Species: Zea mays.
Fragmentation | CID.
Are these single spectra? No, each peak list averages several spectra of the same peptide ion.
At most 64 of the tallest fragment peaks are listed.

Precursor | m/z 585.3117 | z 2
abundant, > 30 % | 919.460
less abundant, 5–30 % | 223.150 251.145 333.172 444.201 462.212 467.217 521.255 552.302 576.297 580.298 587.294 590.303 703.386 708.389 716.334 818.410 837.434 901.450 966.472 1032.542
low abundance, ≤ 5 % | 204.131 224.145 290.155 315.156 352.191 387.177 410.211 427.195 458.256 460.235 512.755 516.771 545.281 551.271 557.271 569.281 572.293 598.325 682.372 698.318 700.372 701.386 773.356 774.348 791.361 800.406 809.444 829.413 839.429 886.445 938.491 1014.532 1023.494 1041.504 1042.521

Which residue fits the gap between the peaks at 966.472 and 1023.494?
Observed difference: 57.022. Matching residue: glycine (G). Residue mass: 57.021.

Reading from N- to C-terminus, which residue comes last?
K (lysine).

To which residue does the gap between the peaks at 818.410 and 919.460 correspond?
It works out to 101.050, which fits threonine (T) (residue mass 101.048).

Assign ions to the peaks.
m/z 204.131: y2
m/z 333.172: y3
m/z 462.212: y4
m/z 590.303: y5
m/z 703.386: y6
m/z 818.410: y7
m/z 919.460: y8
m/z 460.235: y8^2+
m/z 1032.542: y9
m/z 516.771: y9^2+
m/z 251.145: b2
m/z 352.191: b3
m/z 467.217: b4
m/z 580.298: b5
m/z 708.389: b6
m/z 837.434: b7
m/z 966.472: b8
m/z 1023.494: b9
m/z 315.156: y3-H2O
m/z 444.201: y4-H2O
m/z 572.293: y5-H2O
m/z 800.406: y7-H2O
m/z 901.450: y8-H2O
m/z 1014.532: y9-H2O
m/z 410.211: b7-H2O^2+
m/z 223.150: a2
m/z 552.302: a5
m/z 809.444: a7
m/z 938.491: a8
m/z 576.297: parent-H2O^2+
m/z 387.177: internal-KEE
m/z 458.256: internal-TDLK

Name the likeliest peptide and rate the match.
- HITDLKEEGK [0.99]

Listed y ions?
y2, y3, y4, y5, y6, y7, y8 and y9.

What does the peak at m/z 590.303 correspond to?
That peak, m/z 590.303, is y5: the last 5 residues (KEEGK), charge 1+.

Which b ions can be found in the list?
b2, b3, b4, b5, b6, b7, b8 and b9.